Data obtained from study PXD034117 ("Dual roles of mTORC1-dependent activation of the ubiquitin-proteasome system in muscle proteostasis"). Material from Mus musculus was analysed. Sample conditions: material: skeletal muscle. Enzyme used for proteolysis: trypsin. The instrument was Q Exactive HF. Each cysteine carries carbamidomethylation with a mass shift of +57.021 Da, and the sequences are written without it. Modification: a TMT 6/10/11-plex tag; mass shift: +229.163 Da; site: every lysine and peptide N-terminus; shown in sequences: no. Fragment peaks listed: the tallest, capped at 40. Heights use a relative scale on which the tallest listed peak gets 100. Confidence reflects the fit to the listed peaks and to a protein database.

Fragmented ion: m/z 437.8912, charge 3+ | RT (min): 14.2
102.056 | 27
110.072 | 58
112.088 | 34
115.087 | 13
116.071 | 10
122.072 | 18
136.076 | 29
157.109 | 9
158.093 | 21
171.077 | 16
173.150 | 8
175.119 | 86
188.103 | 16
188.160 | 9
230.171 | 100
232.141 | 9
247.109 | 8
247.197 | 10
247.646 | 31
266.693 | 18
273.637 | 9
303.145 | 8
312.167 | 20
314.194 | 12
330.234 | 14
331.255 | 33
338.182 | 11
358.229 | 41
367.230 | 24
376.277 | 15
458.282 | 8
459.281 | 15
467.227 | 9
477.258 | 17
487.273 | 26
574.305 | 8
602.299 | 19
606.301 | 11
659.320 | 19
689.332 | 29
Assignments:
- whole tag, 230.171
- y1, 175.119
- b1, 358.229
- immonium R-17, 112.088
- y3(2+), 247.646
- immonium Y, 136.076
- b4, 689.332
- immonium E, 102.056
- b2, 487.273
- y1-17, 158.093
- y4(2+), 312.167
- y3-17, 477.258
- a2, 459.281
- a1, 330.234
- y2-17, 314.194
- y4-17, 606.301
- y1-18, 157.109
- b3, 574.305
Match: QESN(deam)EYRR - 99%
Modified residues: deamidation on N4
Precursor mass error: +7.6 ppm
Matched intensity: 60%
Bonds covered: 6 of 7
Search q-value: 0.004
Source protein: Vimentin (Vim, P20152)
Location: 314-321
Taxon: Mus musculus
Residues whose order the peaks leave open: Y6-R7